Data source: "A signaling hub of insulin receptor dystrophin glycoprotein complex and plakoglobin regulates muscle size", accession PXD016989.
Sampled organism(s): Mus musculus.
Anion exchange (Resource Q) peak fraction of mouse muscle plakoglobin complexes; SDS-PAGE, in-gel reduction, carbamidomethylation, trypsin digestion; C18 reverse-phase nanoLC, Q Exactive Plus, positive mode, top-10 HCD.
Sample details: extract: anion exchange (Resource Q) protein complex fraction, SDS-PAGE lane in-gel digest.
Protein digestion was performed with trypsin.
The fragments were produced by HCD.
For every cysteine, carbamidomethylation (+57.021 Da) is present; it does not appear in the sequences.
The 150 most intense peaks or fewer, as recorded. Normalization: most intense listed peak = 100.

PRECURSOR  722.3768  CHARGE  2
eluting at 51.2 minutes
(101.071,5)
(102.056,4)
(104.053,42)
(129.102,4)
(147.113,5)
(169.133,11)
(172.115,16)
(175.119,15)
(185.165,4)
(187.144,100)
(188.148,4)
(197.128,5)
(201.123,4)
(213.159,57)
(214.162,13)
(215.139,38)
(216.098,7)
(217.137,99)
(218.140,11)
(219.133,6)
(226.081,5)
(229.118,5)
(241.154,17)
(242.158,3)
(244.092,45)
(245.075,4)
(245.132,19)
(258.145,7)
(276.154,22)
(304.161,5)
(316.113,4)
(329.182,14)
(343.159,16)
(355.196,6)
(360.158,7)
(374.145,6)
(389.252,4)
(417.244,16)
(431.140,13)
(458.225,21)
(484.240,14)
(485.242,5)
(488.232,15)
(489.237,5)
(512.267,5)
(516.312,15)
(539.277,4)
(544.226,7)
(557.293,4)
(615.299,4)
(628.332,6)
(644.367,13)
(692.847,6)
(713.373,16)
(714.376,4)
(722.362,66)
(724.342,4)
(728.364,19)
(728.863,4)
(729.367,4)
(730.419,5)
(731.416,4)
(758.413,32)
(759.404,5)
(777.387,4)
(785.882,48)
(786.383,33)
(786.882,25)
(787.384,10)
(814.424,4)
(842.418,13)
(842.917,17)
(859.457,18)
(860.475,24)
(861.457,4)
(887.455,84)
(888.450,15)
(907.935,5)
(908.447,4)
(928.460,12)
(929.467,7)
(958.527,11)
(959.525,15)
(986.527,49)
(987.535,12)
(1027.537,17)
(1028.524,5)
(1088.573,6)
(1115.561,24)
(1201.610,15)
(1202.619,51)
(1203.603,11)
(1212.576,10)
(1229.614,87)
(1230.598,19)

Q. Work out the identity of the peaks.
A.
mz,ion
175.12,y1
304.16,y2
417.24,y3
516.31,y4
644.37,y5
758.41,y6
887.46,y7
986.53,y8
1115.56,y9
1229.61,y10
215.14,b2
329.18,b3
458.23,b4
557.29,b5
1212.58,y10-NH3
197.13,b2-H2O
539.28,b5-H2O
187.14,a2
713.37,precursor-H2O++
185.17,VL-CO internal
201.12,EV-CO internal
213.16,VL internal
216.10,NE-CO internal
226.08,NE-H2O internal
229.12,EV internal
244.09,NE internal
343.16,NEV internal
101.07,Imm-Q
102.06,Imm-E
188.15,a2 iso1
214.16,VL internal iso1
987.54,y8 iso1

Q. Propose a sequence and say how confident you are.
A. TINEVENQVLT[+27.9949]R
Conf.: fairly confident

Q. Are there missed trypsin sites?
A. There are none.

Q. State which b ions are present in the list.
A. b2, b3, b4 and b5.

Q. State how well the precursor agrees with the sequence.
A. Referenced to the computed m/z of 722.3755, the error is +1.7 ppm.